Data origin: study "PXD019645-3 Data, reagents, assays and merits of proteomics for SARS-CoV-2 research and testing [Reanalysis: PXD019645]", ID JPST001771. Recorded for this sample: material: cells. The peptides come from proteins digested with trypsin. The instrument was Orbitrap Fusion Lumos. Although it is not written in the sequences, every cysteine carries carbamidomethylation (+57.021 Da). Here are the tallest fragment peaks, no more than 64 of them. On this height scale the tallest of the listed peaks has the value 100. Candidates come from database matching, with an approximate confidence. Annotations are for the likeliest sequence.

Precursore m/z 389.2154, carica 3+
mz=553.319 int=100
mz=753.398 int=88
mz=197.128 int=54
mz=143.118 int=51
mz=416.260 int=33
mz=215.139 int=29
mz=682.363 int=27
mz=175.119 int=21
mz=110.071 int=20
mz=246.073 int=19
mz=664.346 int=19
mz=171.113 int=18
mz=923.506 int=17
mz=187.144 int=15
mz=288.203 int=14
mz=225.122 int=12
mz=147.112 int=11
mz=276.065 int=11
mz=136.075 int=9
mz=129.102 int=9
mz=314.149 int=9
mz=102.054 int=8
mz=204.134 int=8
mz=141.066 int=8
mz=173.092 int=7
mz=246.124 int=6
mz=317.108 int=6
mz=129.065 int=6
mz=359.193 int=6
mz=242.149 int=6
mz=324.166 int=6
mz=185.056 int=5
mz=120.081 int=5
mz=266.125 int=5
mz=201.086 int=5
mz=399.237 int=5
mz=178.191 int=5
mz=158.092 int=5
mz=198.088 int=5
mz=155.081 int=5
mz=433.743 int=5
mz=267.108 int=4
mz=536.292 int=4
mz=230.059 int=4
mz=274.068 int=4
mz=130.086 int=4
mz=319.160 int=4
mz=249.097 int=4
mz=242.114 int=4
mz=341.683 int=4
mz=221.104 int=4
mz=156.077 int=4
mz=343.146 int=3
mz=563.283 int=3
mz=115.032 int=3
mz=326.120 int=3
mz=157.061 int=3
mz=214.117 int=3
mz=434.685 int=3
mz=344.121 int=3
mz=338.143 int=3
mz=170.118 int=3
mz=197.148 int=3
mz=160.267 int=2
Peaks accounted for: 175.119 (y1 +R) | 288.203 (y2 +L) | 416.260 (y3 +Q) | 553.319 (y4 +H) | 682.363 (y5 +E) | 341.683 (y5++) | 753.398 (y6 +A) | 433.743 (y7++ +L) | 923.506 (y8 +G) | 158.092 (y1-NH3) | 399.237 (y3-NH3) | 536.292 (y4-NH3) | 664.346 (y5-H2O) | 225.122 (b2-H2O) | 102.054 (a1) | 215.139 (a2) | 143.118 (internal LG-CO) | 171.113 (internal LG) | 173.092 (internal AE-CO) | 201.086 (internal AE) | 242.149 (internal QL) | 249.097 (internal EH-H2O) | 266.125 (internal HQ) | 267.108 (internal EH) | 338.143 (internal AEH) | 110.071 (imm(H))
Shortlist:
1. ELGLAEHQLR, near certain
PTMs: none | Theoretical neutral mass: 1164.6251 Da | Precursor mass error: -0.6 ppm | Bond coverage: 8 of 9 | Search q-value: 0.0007 | Observed mass: 1164.624 Da